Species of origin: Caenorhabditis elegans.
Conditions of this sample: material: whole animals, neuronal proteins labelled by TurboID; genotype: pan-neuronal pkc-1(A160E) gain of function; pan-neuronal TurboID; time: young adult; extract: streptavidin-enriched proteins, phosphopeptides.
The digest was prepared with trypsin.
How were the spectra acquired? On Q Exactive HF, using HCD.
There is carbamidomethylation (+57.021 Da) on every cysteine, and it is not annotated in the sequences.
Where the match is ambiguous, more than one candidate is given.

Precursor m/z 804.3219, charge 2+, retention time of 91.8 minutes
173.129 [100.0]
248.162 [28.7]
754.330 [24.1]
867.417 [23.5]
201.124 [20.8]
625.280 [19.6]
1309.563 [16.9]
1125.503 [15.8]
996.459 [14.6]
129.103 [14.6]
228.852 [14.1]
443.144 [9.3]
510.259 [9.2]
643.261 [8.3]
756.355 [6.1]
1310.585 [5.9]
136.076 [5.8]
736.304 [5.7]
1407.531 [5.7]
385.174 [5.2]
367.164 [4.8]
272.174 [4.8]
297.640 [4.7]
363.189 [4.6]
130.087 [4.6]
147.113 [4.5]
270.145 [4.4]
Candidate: TVS[Phospho]DEEIEDFDTK
Confidence: confident, 99%
Chemical formula: C64H99N14O32P | Calculated monoisotopic mass: 1606.6287 Da | Mass error: +0.3 ppm | Explained intensity: 86% | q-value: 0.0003 | Source protein: E3 ubiquitin-protein ligase RING2 homolog spat-3 (spat-3, H2KYH3) | Position in protein: 1058-1070 | Protein's organism: Caenorhabditis elegans | Precursor neutral mass: 1606.629 Da
Peak identities: 173.129 = a2, 248.162 = y2, 754.330 = y6, 867.417 = y7, 201.124 = b2, 625.280 = y5, 1309.563 = y11-H3PO4, 1125.503 = y9, 996.459 = y8, 129.103 = y1-H2O, 510.259 = y4, 643.261 = b6-H3PO4, 756.355 = b7-H3PO4, 1407.531 = y11, 385.174 = b4-H3PO4, 363.189 = y3, 130.087 = y1-NH3, 147.113 = y1, 270.145 = b3-H3PO4